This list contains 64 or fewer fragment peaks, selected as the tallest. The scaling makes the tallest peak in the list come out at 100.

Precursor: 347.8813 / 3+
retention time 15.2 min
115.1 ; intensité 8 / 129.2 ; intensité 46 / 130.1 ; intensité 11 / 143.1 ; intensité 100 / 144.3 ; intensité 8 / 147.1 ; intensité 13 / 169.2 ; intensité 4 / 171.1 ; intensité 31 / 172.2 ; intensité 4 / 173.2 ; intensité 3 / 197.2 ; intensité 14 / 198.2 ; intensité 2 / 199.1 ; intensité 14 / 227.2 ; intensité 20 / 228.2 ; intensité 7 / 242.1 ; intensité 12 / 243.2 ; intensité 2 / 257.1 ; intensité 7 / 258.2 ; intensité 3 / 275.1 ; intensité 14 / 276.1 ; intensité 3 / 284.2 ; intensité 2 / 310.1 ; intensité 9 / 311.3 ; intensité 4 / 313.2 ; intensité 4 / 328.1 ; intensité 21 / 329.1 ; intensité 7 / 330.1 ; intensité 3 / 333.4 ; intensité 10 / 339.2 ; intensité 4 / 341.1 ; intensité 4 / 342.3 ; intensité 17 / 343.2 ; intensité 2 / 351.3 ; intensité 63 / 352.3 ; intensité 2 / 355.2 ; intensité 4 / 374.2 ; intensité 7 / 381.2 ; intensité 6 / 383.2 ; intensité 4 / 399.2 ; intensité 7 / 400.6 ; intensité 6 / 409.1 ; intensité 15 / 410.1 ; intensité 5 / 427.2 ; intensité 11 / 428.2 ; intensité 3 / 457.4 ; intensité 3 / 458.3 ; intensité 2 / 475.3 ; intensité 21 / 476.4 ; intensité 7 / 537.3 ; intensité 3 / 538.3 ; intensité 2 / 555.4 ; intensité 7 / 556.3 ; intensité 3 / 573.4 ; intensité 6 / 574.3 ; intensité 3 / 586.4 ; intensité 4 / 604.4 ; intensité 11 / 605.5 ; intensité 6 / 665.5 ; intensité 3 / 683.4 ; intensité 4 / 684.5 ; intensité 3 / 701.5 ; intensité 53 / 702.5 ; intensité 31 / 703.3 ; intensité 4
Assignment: VAAVPETVKK
Confidence: firm
Alternatives: n/a
Modifications: none | Elemental formula: C47H84N12O14 | Share of listed intensity explained: 57% | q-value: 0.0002 | Neutral mass: 1040.622 Da | Stretches of unproven order: V1-A2
Peak assignments:
147.1,y1+
275.1,y2+
374.2,y3+
475.3,y4+
604.4,y5+
701.5,y6+
351.3,y6++
171.1,b2+
242.1,b3+
341.1,b4+
284.2,b6++
129.2,y1-H2O+
143.1,a2+
476.4,y4+ iso1
702.5,y6+ iso1

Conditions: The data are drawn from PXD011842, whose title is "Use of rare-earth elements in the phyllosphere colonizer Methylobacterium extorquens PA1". The biological material was derived from Methylorubrum extorquens PA1. Sample details: strain: PA1; material: bacterial cells; setting: in planta (Arabidopsis thaliana phyllosphere). Proteins were proteolysed with trypsin. Fragmentation was carried out by HCD, with Orbitrap Fusion as the instrument. Expect fragment mass errors of up to 0.5 m/z.